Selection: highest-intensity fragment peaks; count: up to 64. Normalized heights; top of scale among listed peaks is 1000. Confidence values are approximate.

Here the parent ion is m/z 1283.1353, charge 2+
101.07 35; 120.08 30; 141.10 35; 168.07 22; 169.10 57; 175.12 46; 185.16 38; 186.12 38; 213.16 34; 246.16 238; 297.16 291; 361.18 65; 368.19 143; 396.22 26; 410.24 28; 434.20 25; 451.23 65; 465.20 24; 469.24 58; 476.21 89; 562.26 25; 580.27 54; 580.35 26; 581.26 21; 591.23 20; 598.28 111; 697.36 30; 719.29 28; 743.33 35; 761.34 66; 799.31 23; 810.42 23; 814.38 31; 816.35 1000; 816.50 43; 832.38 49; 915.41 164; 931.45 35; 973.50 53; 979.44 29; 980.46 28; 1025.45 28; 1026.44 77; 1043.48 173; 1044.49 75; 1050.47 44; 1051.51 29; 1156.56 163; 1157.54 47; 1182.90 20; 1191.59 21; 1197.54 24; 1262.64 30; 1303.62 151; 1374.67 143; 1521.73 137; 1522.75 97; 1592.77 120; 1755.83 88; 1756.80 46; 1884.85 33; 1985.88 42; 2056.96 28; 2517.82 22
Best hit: VLPAQATEYAFAFIQVPQDDDAR
Match probability: 0.99
Modified residues: none; Elemental formula: C116H173N29O37; Intensity explained: 76%; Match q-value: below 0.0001; From protein: Staphylococcal nuclease domain-containing protein 1 (SND1, Q7KZF4); Precursor neutral mass: 2564.256 Da; Order taken from the database: V1-L2, P3-Q5, T7-E8
Marked peaks:
- 816.35: y7
- 297.16: PAQ internal
- 246.16: y2
- 1043.48: y9
- 915.41: y8
- 1156.56: y10
- 1303.62: y11
- 368.19: PAQA internal
- 1374.67: y12
- 1521.73: y13
- 1592.77: y14
- 598.28: PAQATE internal
- 476.21: y4
- 1755.83: y15
- 1026.44: y9-NH3
- 361.18: y3
- 469.24: PAQAT internal
- 169.10: PA internal
- 973.50: b9
- 175.12: y1
- 185.16: a2
- 141.10: PA-CO internal
- 101.07: Imm-Q
- 213.16: b2
- 1262.64: b12
- 120.08: Imm-F
- 2056.96: y18
- 1025.45: y9-H2O
- 410.24: LPAQ internal
- 719.29: y6
- 580.35: b6
- 799.31: y7-NH3
- 591.23: y5

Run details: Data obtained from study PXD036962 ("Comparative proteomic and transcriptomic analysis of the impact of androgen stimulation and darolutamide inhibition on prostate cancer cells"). Origin (species): Homo sapiens. The sample: strain: VCaP; material: prostate cancer cell line. Protein cleavage by trypsin. Instrument used: Q Exactive Plus. Fragmentation used: HCD.